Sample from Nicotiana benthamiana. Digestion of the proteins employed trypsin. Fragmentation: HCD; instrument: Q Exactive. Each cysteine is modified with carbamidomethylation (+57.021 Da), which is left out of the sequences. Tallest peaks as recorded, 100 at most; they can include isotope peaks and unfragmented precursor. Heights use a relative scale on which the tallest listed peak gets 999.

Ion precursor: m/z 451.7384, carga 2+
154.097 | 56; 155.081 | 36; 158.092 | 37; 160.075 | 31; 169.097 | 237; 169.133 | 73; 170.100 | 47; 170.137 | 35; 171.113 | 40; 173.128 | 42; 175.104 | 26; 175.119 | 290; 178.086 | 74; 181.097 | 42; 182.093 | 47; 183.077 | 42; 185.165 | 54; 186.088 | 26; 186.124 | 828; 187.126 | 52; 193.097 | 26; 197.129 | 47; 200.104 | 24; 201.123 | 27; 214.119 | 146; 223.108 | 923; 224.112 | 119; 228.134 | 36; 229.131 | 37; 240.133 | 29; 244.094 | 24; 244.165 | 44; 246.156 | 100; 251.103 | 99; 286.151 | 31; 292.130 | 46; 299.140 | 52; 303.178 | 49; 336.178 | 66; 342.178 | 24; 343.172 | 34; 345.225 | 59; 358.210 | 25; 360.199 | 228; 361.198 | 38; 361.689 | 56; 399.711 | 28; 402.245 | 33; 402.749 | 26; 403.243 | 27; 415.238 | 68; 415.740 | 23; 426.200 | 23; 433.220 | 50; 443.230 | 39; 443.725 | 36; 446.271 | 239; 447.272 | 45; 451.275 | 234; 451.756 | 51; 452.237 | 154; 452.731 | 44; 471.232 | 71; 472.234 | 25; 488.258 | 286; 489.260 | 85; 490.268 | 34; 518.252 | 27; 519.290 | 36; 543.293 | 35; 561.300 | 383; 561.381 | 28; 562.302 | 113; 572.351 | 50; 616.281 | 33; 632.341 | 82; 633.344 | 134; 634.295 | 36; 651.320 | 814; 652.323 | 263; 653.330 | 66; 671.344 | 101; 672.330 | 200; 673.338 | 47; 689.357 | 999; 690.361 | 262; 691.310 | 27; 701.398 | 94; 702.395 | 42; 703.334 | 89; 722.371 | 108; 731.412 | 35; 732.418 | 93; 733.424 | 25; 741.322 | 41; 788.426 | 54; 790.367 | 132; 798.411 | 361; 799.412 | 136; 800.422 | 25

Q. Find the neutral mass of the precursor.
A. (m/z − 1.00728) × 2 = 901.462 Da.

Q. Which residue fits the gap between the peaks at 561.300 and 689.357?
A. Here the gap is 128.057, a match for glutamine (Q) with its residue mass of 128.059.

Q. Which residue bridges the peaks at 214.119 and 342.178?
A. Gap 128.059: glutamine (Q), residue mass 128.059.

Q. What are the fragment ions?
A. 175.119 y1 +R, 246.156 y2 +A, 345.225 y3 +V, 446.271 y4 +T, 561.300 y5 +D, 689.357 y6 +Q, 788.426 y7 +V, 214.119 b2 +NV, 342.178 b3 +Q, 158.092 y1-NH3, 229.131 y2-NH3, 543.293 y5-H2O, 671.344 y6-H2O, 672.330 y6-NH3, 336.178 y6-H2O²⁺, 186.124 a2, 443.230 precursor-NH3²⁺, 187.126 a2 M+1, 447.272 y4 M+1, 562.302 y5 M+1, 673.338 y6-NH3 M+1, 690.361 y6 M+1

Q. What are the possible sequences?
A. NVQDTVAR, 99%